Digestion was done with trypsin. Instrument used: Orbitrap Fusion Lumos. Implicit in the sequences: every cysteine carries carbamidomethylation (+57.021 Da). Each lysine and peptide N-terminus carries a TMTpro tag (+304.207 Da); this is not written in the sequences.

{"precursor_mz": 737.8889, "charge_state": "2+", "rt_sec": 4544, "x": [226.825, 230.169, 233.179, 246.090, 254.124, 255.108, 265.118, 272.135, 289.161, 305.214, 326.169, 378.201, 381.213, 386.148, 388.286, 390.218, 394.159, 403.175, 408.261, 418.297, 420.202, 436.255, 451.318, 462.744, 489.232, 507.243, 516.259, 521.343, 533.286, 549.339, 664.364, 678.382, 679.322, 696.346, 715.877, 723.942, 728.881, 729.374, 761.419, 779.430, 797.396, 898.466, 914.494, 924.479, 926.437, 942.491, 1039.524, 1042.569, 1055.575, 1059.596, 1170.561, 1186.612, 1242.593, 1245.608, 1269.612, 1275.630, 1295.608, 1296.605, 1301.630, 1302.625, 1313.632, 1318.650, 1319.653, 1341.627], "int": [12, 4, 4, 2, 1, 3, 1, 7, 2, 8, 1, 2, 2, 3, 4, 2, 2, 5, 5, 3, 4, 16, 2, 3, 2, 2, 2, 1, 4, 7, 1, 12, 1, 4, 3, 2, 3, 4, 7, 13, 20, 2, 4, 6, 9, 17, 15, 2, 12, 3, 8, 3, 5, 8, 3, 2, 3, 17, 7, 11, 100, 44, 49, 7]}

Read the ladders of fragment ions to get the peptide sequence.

Precursor m/z 737.8889, charge 2+, neutral mass 1473.763 Da.

y ions read from the C-terminal end; the starting point is water plus a proton (19.018):
y2 289.161: +270.143 = maybe N + R; order not shown
y3 420.202: +131.041 = M
y4 533.286: +113.084 = L/I
y5 696.346: +163.060 = Y
y6 797.396: +101.050 = T
y7 926.437: +129.041 = E
y8 1039.524: +113.087 = L/I
MH+ minus the last y ion: 435.25 = M with the terminal +304.21

The b series goes from the N-terminus, and its starting value is a proton (1.007):
b1 436.255: +435.248 = M with the terminal +304.21
b2 549.339: +113.084 = L/I
b3 678.382: +129.043 = E
b4 779.430: +101.048 = T
b5 942.491: +163.061 = Y
b6 1055.575: +113.084 = L/I
b7 1186.612: +131.037 = M
What remains between the final b ion and the whole peptide (MH+, less water)? 270.15 = maybe N + R; order not shown

These steps get as far as MLETYLM[270.143], leaving the gaps open. Mass does not tell L from I, so L stands for either.

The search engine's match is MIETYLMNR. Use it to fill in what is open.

The gap of 270.143 is NR, calculated 270.144.
Whole peptide: calculated 1473.764 Da, measured 1473.763.

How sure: 0.99
Peak labels: y_2-17 272.135 | y_2 289.161 | tag ion 305.214 | int. TYL 378.201 | int. ETY 394.159 | y_3-17 403.175 | a_1 408.261 | y_3 420.202 | b_1 436.255 | int. IETY 507.243 | y_4-17 516.259 | a_2 521.343 | y_4 533.286 | b_2 549.339 | b_3 678.382 | y_5-17 679.322 | y_5 696.346 | prec-18^2 728.881 | prec-17^2 729.374 | b_4-18 761.419 | b_4 779.430 | y_6 797.396 | a_5 914.494 | b_5-18 924.479 | y_7 926.437 | b_5 942.491 | y_8 1039.524 | b_6 1055.575 | b_7 1186.612